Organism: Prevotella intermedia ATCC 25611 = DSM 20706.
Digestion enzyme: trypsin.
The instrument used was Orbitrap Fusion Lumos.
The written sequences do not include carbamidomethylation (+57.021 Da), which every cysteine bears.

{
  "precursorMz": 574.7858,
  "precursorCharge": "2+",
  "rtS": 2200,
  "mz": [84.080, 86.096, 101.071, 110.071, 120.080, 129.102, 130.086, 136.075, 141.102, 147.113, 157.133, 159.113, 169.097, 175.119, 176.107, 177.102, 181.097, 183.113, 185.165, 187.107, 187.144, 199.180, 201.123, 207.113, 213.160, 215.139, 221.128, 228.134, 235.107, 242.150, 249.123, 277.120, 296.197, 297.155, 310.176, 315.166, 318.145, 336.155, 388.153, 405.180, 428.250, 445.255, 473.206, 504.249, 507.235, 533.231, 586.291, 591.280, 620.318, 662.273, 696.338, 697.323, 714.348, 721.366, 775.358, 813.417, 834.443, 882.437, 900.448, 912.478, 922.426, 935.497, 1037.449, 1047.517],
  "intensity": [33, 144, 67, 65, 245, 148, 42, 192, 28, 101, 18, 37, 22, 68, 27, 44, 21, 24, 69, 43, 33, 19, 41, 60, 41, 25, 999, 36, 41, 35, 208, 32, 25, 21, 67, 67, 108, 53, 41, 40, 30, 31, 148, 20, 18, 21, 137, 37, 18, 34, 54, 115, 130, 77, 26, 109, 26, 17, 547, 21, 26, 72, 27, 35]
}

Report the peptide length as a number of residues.
Length: 9 residues.

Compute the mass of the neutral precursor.
The value is 1147.557 Da, the product of (m/z − 1.00728) and 2.

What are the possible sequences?
TFSVQLM(diox)YK, 90%

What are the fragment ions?
imm. K-NH3 = 84.080, imm. L/I = 86.096, imm. Q = 101.071, imm. F = 120.080, y1-H2O = 129.102, y1-NH3 = 130.086, imm. Y = 136.075, y1 = 147.113, internal SV-CO = 159.113, internal SV-H2O = 169.097, internal SV = 187.107, internal FS-CO = 207.113, a2 = 221.128, internal VQ = 228.134, internal FS = 235.107, internal QL = 242.150, b2 = 249.123, internal LM(diox) = 277.120, internal SVQ-H2O = 297.155, y2 = 310.176, internal SVQ = 315.166, b3-H2O = 318.145, b3 = 336.155, internal QLM(diox) = 405.180, internal SVQL = 428.250, y3 = 473.206, internal VQLM(diox) = 504.249, y4 = 586.291, y5-NH3 = 697.323, y5 = 714.348, y6 = 813.417, y7-H2O = 882.437, y7 = 900.448, y8 = 1047.517

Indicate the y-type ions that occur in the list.
y1, y2, y3, y4, y5, y6, y7 and y8.

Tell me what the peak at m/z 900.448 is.
The identity of the m/z 900.448 peak is y7: the last 7 residues (SVQLMYK), charge 1+.

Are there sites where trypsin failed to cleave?
Zero.

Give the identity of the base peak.
m/z 221.128 is labelled a2, which refers to the first 2 residues (TF), charge 1+, minus CO.